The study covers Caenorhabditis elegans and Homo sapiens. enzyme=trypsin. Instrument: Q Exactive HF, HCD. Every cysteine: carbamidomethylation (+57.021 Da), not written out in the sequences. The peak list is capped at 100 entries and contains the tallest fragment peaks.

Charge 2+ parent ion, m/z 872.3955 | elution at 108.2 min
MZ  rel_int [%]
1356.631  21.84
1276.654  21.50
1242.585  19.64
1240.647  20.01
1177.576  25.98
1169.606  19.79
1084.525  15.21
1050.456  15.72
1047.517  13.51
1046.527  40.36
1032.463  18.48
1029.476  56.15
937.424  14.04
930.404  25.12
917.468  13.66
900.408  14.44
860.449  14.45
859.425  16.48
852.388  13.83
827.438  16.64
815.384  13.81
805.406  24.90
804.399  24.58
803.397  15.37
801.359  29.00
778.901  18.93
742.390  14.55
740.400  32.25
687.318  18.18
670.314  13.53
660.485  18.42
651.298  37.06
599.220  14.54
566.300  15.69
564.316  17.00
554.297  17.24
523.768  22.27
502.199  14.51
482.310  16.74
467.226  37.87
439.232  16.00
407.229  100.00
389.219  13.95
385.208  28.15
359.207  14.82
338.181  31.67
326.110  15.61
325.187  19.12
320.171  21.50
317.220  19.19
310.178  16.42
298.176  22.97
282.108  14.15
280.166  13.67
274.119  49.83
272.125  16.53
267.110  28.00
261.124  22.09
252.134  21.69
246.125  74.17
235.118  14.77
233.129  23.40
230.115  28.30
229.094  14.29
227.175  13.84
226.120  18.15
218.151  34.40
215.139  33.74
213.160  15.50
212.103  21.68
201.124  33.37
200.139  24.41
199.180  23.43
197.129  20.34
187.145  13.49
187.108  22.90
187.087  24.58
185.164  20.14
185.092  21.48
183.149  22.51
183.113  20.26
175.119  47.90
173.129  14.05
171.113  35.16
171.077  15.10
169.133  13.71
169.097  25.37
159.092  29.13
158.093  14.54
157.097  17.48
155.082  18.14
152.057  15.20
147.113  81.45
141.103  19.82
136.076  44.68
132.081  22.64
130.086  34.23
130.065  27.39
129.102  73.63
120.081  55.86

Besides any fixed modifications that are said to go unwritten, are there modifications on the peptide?
No.

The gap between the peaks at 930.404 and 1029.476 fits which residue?
Observed difference: 99.072. Matching residue: valine (V). Residue mass: 99.068.

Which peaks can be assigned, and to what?
mz,ion
120.081,immonium F
129.102,y1-H2O
130.086,y1-NH3
136.076,immonium Y
147.113,y1
159.092,immonium W
229.094,NGG internal
246.125,a2
274.119,b2
310.178,y2
385.208,GVVE internal
389.219,y3-H2O
407.229,y3
502.199,b4
554.297,y4
599.220,b6-NH3
670.314,y12-NH3 2+
801.359,y6
930.404,y7
1029.476,y8
1242.585,y11
1356.631,y12

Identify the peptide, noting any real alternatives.
1) SWNNGGVVECSFPYK 0.99

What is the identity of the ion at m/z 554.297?
The ion observed at m/z 554.297 is y4. It represents the last 4 residues (FPYK), charge 1+.

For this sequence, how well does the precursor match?
Expected m/z 872.3934; deviation +2.4 ppm.